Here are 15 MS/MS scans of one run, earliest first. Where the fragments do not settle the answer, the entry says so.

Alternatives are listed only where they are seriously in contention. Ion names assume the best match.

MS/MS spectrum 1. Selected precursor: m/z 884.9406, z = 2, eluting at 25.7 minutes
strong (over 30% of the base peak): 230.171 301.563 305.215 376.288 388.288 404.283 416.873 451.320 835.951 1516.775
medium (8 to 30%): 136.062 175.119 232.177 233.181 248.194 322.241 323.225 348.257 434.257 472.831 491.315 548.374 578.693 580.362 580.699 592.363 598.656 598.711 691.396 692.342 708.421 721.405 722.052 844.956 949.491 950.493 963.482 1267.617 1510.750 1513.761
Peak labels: [(451.320, "y1+ +K[TMTpro]"), (580.362, "y2+ +E"), (708.421, "y3+ +Q"), (404.283, "b1+ +[TMTpro]-V"), (491.315, "b2+ +S"), (592.363, "b3+ +T"), (721.405, "b4+ +E"), (691.396, "y3-NH3+"), (949.491, "y6-H3PO4+"), (376.288, "a1+"), (305.215, "cleaved tag"), (950.493, "y6-H3PO4+ 13C")]
Rank 1: [TMTpro]-VSTEGS[Phospho]DQEK[TMTpro] selected as M+1 - 99%
PTMs: a TMTpro tag on the N-terminus, phosphorylation on S6 and a TMTpro tag on K10; Cleavages seen: 7 of 9; Precursor neutral mass: 1767.867 Da (M+1 peak)

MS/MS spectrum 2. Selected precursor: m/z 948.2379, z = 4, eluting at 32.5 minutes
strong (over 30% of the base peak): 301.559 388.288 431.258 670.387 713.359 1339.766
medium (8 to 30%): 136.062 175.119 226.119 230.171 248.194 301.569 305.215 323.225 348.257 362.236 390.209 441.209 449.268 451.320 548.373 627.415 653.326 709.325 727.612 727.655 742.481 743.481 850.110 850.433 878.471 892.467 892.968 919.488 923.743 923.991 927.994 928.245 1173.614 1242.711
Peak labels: [(175.119, "y1+ +R"), (390.209, "y3+ +QS"), (713.359, "y6+ +PPE"), (1242.711, "y8+ +PK[TMTpro]"), (1339.766, "y9+ +P"), (670.387, "y9++"), (362.236, "b1+ +[TMTpro]-G"), (431.258, "b2-H3PO4+"), (709.325, "b4-H2O+"), (892.467, "b16-H3PO4++"), (226.119, "int. PQ"), (441.209, "int. PQSQ"), (627.415, "int. PPK[TMTpro]"), (305.215, "cleaved tag"), (892.968, "b16-H3PO4++ 13C")]
Rank 1: [TMTpro]-GS[Phospho]PTPSGTRPTTGQATPQSQQPPK[TMTpro]PPEQSR selected as M+1 - 60%; [TMTpro]-GSPT[Phospho]PSGTRPTTGQATPQSQQPPK[TMTpro]PPEQSR selected as M+1 - 25%; something unlisted - 15%
Same sequence; the site is what is uncertain.
Precursor neutral mass: 3788.922 Da (M+1 peak)

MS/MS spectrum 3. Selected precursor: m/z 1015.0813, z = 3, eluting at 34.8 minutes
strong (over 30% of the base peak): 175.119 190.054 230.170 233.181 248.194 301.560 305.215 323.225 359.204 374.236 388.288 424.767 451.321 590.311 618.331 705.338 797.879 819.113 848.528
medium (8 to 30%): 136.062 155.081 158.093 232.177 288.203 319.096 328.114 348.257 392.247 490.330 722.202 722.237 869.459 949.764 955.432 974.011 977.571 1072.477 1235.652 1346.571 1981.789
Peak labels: [(175.119, "y1+ +R"), (359.204, "y3+ +PS"), (848.528, "y5+ +GK[TMTpro]"), (424.767, "y5++"), (977.571, "y6+ +E"), (1235.652, "y8+ +EE"), (618.331, "y8++"), (797.879, "y11++ +EDD"), (955.432, "y14++ +EAD"), (392.247, "b1+ +[TMTpro]-S"), (158.093, "y1-NH3+"), (590.311, "b3-H3PO4+"), (705.338, "b4-H3PO4+"), (305.215, "cleaved tag")]
Rank 1: [TMTpro]-ST[Phospho]DDY[Phospho]SEADEDDEEEGK[TMTpro]PSR selected as M+1 - 45%; [TMTpro]-ST[Phospho]DDYS[Phospho]EADEDDEEEGK[TMTpro]PSR selected as M+1 - 35%; [TMTpro]-S[Phospho]TDDY[Phospho]SEADEDDEEEGK[TMTpro]PSR selected as M+1 - 10%; [TMTpro]-S[Phospho]TDDYS[Phospho]EADEDDEEEGK[TMTpro]PSR selected as M+1 - 5%
Same sequence; the site is what is uncertain.
Precursor neutral mass: 3042.222 Da (M+1 peak)

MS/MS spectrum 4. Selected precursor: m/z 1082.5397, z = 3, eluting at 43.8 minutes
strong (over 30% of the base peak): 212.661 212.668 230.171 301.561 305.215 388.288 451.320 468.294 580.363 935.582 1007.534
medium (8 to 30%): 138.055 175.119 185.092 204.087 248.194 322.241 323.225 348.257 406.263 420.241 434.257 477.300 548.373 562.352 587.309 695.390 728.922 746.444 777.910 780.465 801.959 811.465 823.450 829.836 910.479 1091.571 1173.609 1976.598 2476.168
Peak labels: [(451.320, "y1+ +K[TMTpro]"), (580.363, "y2+ +E"), (695.390, "y3+ +D"), (823.450, "y5+ +GA"), (910.479, "y6+ +S"), (1007.534, "y7+ +P"), (420.241, "b1+ +[TMTpro]-D"), (562.352, "y2-H2O+"), (935.582, "b3-H3PO4+"), (468.294, "b3-H3PO4++"), (777.910, "b8-H2O++"), (801.959, "b9-H3PO4++"), (305.215, "cleaved tag")]
Rank 1: [TMTpro]-DK[TMTpro]T[Phospho]PVQSQQPSATT[Phospho]PSGADEK[TMTpro] selected as M+1 - 45%; [TMTpro]-DK[TMTpro]T[Phospho]PVQSQQPS[Phospho]ATTPSGADEK[TMTpro] selected as M+1 - 15%; [TMTpro]-DK[TMTpro]T[Phospho]PVQSQQPSAT[Phospho]TPSGADEK[TMTpro] selected as M+1 - 15%; [TMTpro]-DK[TMTpro]T[Phospho]PVQS[Phospho]QQPSATTPSGADEK[TMTpro] selected as M+1 - 5%; something unlisted - 20%
Same sequence; the site is what is uncertain.
Precursor neutral mass: 3244.597 Da (M+1 peak)

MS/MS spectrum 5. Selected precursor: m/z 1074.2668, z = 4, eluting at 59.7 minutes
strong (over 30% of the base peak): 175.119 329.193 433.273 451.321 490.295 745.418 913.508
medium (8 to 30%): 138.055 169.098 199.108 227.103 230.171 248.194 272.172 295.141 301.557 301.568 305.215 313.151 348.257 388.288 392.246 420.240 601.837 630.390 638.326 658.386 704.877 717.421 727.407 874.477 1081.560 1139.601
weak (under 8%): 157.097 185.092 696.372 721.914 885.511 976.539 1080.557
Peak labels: [(175.119, "y1+ +R"), (272.172, "y2+ +P"), (329.193, "y3+ +G"), (638.326, "y6+ +PPD"), (601.837, "y11++"), (433.273, "b1+ +[TMTpro]-Q"), (490.295, "b2+ +G"), (658.386, "b4+ +PA"), (745.418, "b5+ +S"), (913.508, "b7+ +PA"), (1139.601, "b9+ +PE"), (704.877, "y13-H3PO4++"), (727.407, "b5-H2O+"), (630.390, "a4+"), (717.421, "a5+"), (885.511, "a7+"), (157.097, "int. SP-CO"), (169.098, "int. PA"), (185.092, "int. SP"), (199.108, "int. PT"), (227.103, "int. PE"), (295.141, "int. PSQ-H2O"), (313.151, "int. PSQ"), (305.215, "cleaved tag")]
Rank 1: [TMTpro]-QGPASPAPEPSQAPAPPS[Phospho]PTRPAPDHS[Phospho]PPLTRPPDGPR selected as M+2 - 55%; [TMTpro]-QGPASPAPEPS[Phospho]QAPAPPSPTRPAPDHS[Phospho]PPLTRPPDGPR selected as M+2 - 15%; [TMTpro]-QGPASPAPEPSQAPAPPSPT[Phospho]RPAPDHS[Phospho]PPLTRPPDGPR selected as M+2 - 10%; something unlisted - 20%
Same sequence; the site is what is uncertain.
Precursor neutral mass: 4293.038 Da (M+2 peak)

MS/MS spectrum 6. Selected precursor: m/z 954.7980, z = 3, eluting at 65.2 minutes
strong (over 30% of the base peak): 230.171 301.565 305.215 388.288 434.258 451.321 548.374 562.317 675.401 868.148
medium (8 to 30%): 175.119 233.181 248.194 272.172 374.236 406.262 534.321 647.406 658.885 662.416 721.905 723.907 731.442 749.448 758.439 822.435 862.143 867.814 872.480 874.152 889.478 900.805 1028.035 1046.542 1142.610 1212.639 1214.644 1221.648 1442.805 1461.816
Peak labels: [(451.321, "y1+ +K[TMTpro]"), (548.374, "y2+ +P"), (662.416, "y3+ +N"), (749.448, "y4+ +S"), (434.258, "b1+ +[TMTpro]-E"), (562.317, "b2+ +Q"), (675.401, "b3+ +L"), (822.435, "b4+ +M[Oxidation]"), (731.442, "y4-H2O+"), (658.885, "y10-H3PO4++"), (758.439, "b4-CH4SO+"), (872.480, "b5-CH4SO+"), (406.262, "a1+"), (534.321, "a2+"), (647.406, "a3+"), (305.215, "cleaved tag")]
Rank 1: [TMTpro]-EQLM[Oxidation]NS[Phospho]SLGSGTAS[Phospho]LRSNPK[TMTpro] selected as M+1 - 20%; [TMTpro]-EQLM[Oxidation]NS[Phospho]SLGSGT[Phospho]ASLRSNPK[TMTpro] selected as M+1 - 15%; [TMTpro]-EQLM[Oxidation]NSS[Phospho]LGSGTAS[Phospho]LRSNPK[TMTpro] selected as M+1 - 10%; [TMTpro]-EQLM[Oxidation]NSS[Phospho]LGSGT[Phospho]ASLRSNPK[TMTpro] selected as M+1 - 10%; something unlisted - 45%
Same sequence; the site is what is uncertain.
Precursor neutral mass: 2861.372 Da (M+1 peak)

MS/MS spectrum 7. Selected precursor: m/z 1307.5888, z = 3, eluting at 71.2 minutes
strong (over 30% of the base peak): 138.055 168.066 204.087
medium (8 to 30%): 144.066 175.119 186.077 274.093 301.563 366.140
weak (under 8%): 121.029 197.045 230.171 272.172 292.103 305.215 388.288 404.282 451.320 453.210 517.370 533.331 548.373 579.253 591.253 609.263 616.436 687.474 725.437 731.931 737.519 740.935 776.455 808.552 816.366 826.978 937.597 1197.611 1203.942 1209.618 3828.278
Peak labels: [(175.119, "y1+ +R"), (453.210, "y3+ +YD"), (737.519, "b1+ +[TMTpro]-K[TMTpro]"), (808.552, "b2+ +A"), (937.597, "b3+ +E"), (533.331, "b5++ +GA"), (740.935, "b9++"), (776.455, "b10++ +A"), (826.978, "b11++ +T"), (609.263, "y5-H3PO4+"), (731.931, "b9-H2O++"), (305.215, "cleaved tag")]
Rank 1: [TMTpro]-K[TMTpro]AEGATLSNATGAVES[Phospho]TS[Phospho]QAGDRGSVSS[Phospho]YDR - 10%; [TMTpro]-K[TMTpro]AEGATLSNATGAVES[Phospho]TSQAGDRGS[Phospho]VSS[Phospho]YDR - 10%; [TMTpro]-K[TMTpro]AEGATLSNATGAVESTS[Phospho]QAGDRGS[Phospho]VSS[Phospho]YDR - 10%; [TMTpro]-K[TMTpro]AEGATLSNATGAVEST[Phospho]S[Phospho]QAGDRGSVSS[Phospho]YDR - 5%; something unlisted - 65%
Same sequence; the site is what is uncertain.
Precursor neutral mass: 3919.745 Da

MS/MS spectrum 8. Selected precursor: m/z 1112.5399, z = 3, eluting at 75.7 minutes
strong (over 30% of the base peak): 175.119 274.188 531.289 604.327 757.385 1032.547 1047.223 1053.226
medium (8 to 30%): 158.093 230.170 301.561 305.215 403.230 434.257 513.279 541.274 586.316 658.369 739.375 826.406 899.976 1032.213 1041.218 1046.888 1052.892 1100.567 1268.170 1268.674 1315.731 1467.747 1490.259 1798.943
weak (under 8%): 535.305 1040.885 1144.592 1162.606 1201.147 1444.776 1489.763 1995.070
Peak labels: [(175.119, "y1+ +R"), (274.188, "y2+ +V"), (403.230, "y3+ +E"), (531.289, "y4+ +Q"), (757.385, "y6+ +PE"), (434.257, "b1+ +[TMTpro]-E"), (535.305, "b2+ +T"), (158.093, "y1-NH3+"), (513.279, "y4-H2O+"), (739.375, "y6-H2O+"), (826.406, "y7-H3PO4+"), (1315.731, "y9-H3PO4+"), (658.369, "y9-H3PO4++"), (1444.776, "y10-H3PO4+"), (1798.943, "y13-H3PO4+"), (899.976, "y13-H3PO4++"), (1995.070, "y15-H3PO4+"), (1268.170, "y20-H3PO4++"), (604.327, "b3-H3PO4+"), (1144.592, "b8-H3PO4+"), (541.274, "int. PTRGE"), (305.215, "cleaved tag"), (1268.674, "y20-H3PO4++ 13C")]
Rank 1: [TMTpro]-ETS[Phospho]PTRGEPVPAWEGK[TMTpro]S[Phospho]PEQEVR selected as M+1 - 95%
PTMs: a TMTpro tag on the N-terminus, phosphorylation on S3, a TMTpro tag on K16 and phosphorylation on S17; Cleavages seen: 7 of 22; Precursor neutral mass: 3334.598 Da (M+1 peak)

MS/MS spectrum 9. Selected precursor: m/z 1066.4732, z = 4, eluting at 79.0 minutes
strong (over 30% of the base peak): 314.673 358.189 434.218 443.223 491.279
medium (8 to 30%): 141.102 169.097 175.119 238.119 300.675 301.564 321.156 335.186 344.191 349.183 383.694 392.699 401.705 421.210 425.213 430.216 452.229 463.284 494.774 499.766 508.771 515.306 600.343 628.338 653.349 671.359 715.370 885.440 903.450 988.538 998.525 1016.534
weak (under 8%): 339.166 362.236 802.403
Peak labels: [(175.119, "y1+ +R"), (515.306, "y4+ +PSR"), (362.236, "b1+ +[TMTpro]-G"), (491.279, "b2+ +E"), (628.338, "b3+ +H"), (314.673, "b3++"), (715.370, "b4+ +S"), (358.189, "b4++"), (802.403, "b5+ +S"), (401.705, "b5++"), (903.450, "b6+ +T"), (452.229, "b6++"), (1016.534, "b7+ +L"), (508.771, "b7++"), (671.359, "y6-H3PO4+"), (349.183, "b4-H2O++"), (392.699, "b5-H2O++"), (885.440, "b6-H2O+"), (443.223, "b6-H2O++"), (998.525, "b7-H2O+"), (499.766, "b7-H2O++"), (463.284, "a2+"), (600.343, "a3+"), (988.538, "a7+"), (141.102, "int. PA-CO"), (169.097, "int. PA")]
Rank 1: [TMTpro]-GEHSSTLPAST[Phospho]PSYTSGTSPTSLSSLEEDSDSS[Phospho]PSRR selected as M+1 - 35%; [TMTpro]-GEHSSTLPAST[Phospho]PSYTSGTSPTSLSSLEEDSDS[Phospho]SPSRR selected as M+1 - 10%; [TMTpro]-GEHSSTLPASTPSYTSGTS[Phospho]PTSLSSLEEDSDS[Phospho]SPSRR selected as M+1 - 10%; something unlisted - 45%
Same sequence; the site is what is uncertain.
Precursor neutral mass: 4261.864 Da (M+1 peak)

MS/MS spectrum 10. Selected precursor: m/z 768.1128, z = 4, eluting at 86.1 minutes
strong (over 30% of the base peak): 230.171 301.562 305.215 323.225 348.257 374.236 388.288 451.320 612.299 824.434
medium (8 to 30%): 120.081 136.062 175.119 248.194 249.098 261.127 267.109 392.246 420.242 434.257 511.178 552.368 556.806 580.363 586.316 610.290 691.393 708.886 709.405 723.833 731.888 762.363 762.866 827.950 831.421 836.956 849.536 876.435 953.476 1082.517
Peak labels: [(451.320, "y1+ +K[TMTpro]"), (580.363, "y2+ +E"), (709.405, "y3+ +E"), (824.434, "y4+ +D"), (953.476, "y5+ +E"), (1082.517, "y6+ +E"), (610.290, "y7++ +H"), (691.393, "y3-H2O+"), (586.316, "b3-H3PO4+"), (876.435, "b13-H3PO4++"), (511.178, "int. HEED"), (120.081, "immonium F"), (305.215, "cleaved tag")]
Rank 1: [TMTpro]-S[Phospho]PDSTLRS[Phospho]PSFPIHEEDEEK[TMTpro] selected as M+1 - 50%; [TMTpro]-S[Phospho]PDS[Phospho]TLRSPSFPIHEEDEEK[TMTpro] selected as M+1 - 15%; [TMTpro]-S[Phospho]PDSTLRSPS[Phospho]FPIHEEDEEK[TMTpro] selected as M+1 - 15%; [TMTpro]-S[Phospho]PDST[Phospho]LRSPSFPIHEEDEEK[TMTpro] selected as M+1 - 10%; something unlisted - 10%
Same sequence; the site is what is uncertain.
Precursor neutral mass: 3068.422 Da (M+1 peak)

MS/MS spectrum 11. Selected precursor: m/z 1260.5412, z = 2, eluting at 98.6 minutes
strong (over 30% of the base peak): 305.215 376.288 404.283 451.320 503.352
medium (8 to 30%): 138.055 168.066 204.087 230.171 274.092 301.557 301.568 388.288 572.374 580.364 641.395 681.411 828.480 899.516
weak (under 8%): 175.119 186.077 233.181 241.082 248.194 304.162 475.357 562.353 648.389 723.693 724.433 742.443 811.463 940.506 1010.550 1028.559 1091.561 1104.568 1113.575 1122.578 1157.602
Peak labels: [(451.320, "y1+ +K[TMTpro]"), (580.364, "y2+ +E"), (681.411, "y3+ +T"), (828.480, "y4+ +F"), (899.516, "y5+ +A"), (1028.559, "y6+ +E"), (1157.602, "y7+ +E"), (404.283, "b1+ +[TMTpro]-V"), (503.352, "b2+ +V"), (562.353, "y2-H2O+"), (1010.550, "y6-H2O+"), (572.374, "b3-H3PO4+"), (376.288, "a1+"), (475.357, "a2+"), (305.215, "cleaved tag")]
Rank 1: [TMTpro]-VVS[Phospho]S[Phospho]TS[Phospho]EEEEAFTEK[TMTpro] - 35%; [TMTpro]-VVS[Phospho]S[Phospho]T[Phospho]SEEEEAFTEK[TMTpro] - 30%; [TMTpro]-VVS[Phospho]ST[Phospho]S[Phospho]EEEEAFTEK[TMTpro] - 30%
Same sequence; the site is what is uncertain.
Precursor neutral mass: 2519.068 Da

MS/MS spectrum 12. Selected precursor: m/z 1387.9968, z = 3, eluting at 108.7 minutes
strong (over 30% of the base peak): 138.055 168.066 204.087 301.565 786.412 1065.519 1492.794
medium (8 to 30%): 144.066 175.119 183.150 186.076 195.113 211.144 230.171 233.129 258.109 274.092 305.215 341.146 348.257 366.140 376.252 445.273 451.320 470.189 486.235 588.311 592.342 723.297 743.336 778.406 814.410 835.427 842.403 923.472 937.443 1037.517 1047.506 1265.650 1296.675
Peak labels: [(175.119, "y1+ +R"), (588.311, "y5+"), (786.412, "y7+ +PT"), (923.472, "y8+ +H"), (1296.675, "y11+ +PIY"), (1492.794, "y13+ +PV"), (376.252, "b1+ +[TMTpro]-A"), (445.273, "b2-H3PO4+"), (592.342, "b3-H3PO4+"), (778.406, "b5-H3PO4+"), (835.427, "b6-H3PO4+"), (1065.519, "b8-H3PO4+"), (348.257, "a1+"), (341.146, "int. PDQ"), (470.189, "int. EPDQ"), (486.235, "int. PPYQ"), (743.336, "int. PPYQEQ"), (305.215, "cleaved tag")]
Rank 1: [TMTpro]-AS[Phospho]FGEGTEPDQEPPPPYQEQVPVPIYHPTPSQTR selected as M+2 - 90%
PTMs: a TMTpro tag on the N-terminus and phosphorylation on S2; Cleavages seen: 7 of 33; Precursor neutral mass: 4160.969 Da (M+2 peak)

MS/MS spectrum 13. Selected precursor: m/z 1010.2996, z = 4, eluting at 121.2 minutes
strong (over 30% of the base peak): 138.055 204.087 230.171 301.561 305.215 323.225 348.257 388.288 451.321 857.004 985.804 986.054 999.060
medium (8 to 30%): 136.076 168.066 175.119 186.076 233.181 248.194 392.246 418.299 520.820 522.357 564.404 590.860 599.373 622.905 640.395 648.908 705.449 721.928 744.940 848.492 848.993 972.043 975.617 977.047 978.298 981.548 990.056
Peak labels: [(451.321, "y1+ +K[TMTpro]"), (564.404, "y2+ +L"), (975.617, "y6+"), (622.905, "y8++ +RI"), (744.940, "y10++ +ED"), (972.043, "y14++"), (599.373, "b8++"), (648.908, "b9++ +V"), (705.449, "b10++ +L"), (857.004, "b13++ +TSD"), (590.860, "b8-NH3++"), (640.395, "b9-NH3++"), (848.492, "b13-NH3++"), (999.060, "b16-H3PO4++"), (305.215, "cleaved tag"), (848.993, "b13-NH3++ 13C")]
Rank 1: [TMTpro]-RRPTPATLVLTSDQSS[Phospho]PEIDEDRIPNSLLK[TMTpro] selected as M+1 - 85%; [TMTpro]-RRPTPATLVLTSDQS[Phospho]SPEIDEDRIPNSLLK[TMTpro] selected as M+1 - 5%
Same sequence; the site is what is uncertain.
PTMs: a TMTpro tag on the N-terminus, phosphorylation on S16 and a TMTpro tag on K30; Cleavages seen: 10 of 29; Precursor neutral mass: 4037.169 Da (M+1 peak)

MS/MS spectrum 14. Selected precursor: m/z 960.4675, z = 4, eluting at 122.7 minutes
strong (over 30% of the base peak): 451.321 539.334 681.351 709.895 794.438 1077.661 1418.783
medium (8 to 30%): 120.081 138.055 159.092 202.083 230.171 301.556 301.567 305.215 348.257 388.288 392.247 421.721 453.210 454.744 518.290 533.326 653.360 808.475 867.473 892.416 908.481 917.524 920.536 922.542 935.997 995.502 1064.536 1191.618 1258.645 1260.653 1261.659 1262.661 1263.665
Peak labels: [(451.321, "y1+ +K[TMTpro]"), (808.475, "y4+ +DEL"), (1077.661, "y6+ +IR"), (539.334, "y6++"), (1418.783, "y9+ +PED"), (709.895, "y9++"), (867.473, "y12++ +SLD"), (935.997, "y13++ +H"), (392.247, "b1+ +[TMTpro]-S"), (892.416, "b5+"), (518.290, "b3-H3PO4+"), (681.351, "b4-H3PO4+"), (794.438, "b5-H3PO4+"), (908.481, "b6-H3PO4+"), (202.083, "int. NS"), (453.210, "int. HSLD"), (159.092, "immonium W"), (305.215, "cleaved tag")]
Rank 1: [TMTpro]-SGS[Phospho]YLNSSINSAWSEHSLDPEDIRDELK[TMTpro] selected as M+1 - 90%
PTMs: a TMTpro tag on the N-terminus, phosphorylation on S3 and a TMTpro tag on K28; Cleavages seen: 8 of 27; Precursor neutral mass: 3837.841 Da (M+1 peak)

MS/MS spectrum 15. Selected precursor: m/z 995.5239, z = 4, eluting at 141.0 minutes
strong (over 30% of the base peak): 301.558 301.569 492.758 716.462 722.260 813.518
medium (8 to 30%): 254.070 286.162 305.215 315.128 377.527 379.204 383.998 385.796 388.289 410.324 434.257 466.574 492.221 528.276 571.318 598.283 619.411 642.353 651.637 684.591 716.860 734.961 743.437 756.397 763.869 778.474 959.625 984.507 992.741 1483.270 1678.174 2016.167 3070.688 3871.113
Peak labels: [(619.411, "y3+ +PAK[TMTpro]"), (716.462, "y4+ +P"), (813.518, "y5+ +P"), (434.257, "b1+ +[TMTpro]-E"), (571.318, "b2+ +H"), (286.162, "b2++"), (642.353, "b3+ +A"), (756.397, "b4+ +N"), (984.507, "b6+ +ID"), (492.758, "b6++"), (528.276, "b7++ +A"), (734.961, "y9-H3PO4++"), (778.474, "y10-H3PO4++"), (315.128, "int. DAQ"), (598.283, "int. PNPSTT"), (305.215, "cleaved tag")]
Rank 1: [TMTpro]-EHANIDAQSGSQAPNPSTTISPGK[TMTpro]S[Phospho]PPPAK[TMTpro] selected as M+2 - 85%; something unlisted - 15%
PTMs: a TMTpro tag on the N-terminus, a TMTpro tag on K24, phosphorylation on S25 and a TMTpro tag on K30; Cleavages seen: 9 of 29; Precursor neutral mass: 3978.066 Da (M+2 peak)

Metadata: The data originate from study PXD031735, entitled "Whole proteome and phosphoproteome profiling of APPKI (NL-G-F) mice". Sampled organism(s): Mus musculus. Brain proteome and phosphoproteome of APP knock-in (NL-G-F) mice were profiled with TMT labelling and compared with wild type controls to understand molecular changes in amyloid pathology. Experimental condition: material: brain. Peptides were generated by digestion with trypsin. Mass spectrometer: Q Exactive HF. Fragmentation method: HCD.